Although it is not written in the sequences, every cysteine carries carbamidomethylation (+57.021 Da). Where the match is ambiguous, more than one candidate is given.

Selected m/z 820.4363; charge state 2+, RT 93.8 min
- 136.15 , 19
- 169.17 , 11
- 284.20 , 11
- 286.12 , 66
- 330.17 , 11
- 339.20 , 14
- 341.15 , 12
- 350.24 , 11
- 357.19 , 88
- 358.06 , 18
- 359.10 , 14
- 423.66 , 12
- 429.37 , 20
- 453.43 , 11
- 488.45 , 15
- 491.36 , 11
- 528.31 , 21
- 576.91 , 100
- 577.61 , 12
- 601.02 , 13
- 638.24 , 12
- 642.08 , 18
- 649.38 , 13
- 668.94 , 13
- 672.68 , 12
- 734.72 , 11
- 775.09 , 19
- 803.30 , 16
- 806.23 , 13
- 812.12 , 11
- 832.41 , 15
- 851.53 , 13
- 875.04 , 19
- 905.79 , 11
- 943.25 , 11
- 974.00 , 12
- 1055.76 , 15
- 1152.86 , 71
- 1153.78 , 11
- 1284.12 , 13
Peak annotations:
- y9, 1055.76
- y10 +P, 1152.86
- y10++, 576.91
- y13++ +LAM, 734.72
- b2 +[+43.0058]-EL, 286.12
- b3 +A, 357.19
- b4 +M, 488.45
- b3-H2O, 339.20
- b3 13C, 358.06
- y10 13C, 1153.78
Putative IDs:
* [+43.0058]-ELAMPPALVDWAKR	uncertain, 40%

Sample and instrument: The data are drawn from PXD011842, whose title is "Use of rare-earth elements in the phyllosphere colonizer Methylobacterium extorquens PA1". Biological source: Methylorubrum extorquens PA1. Conditions of this sample: strain: PA1; material: bacterial cells. The enzyme used for digestion was trypsin. Fragmentation: HCD; instrument: Orbitrap Fusion. Expect fragment mass errors of up to 0.5 m/z.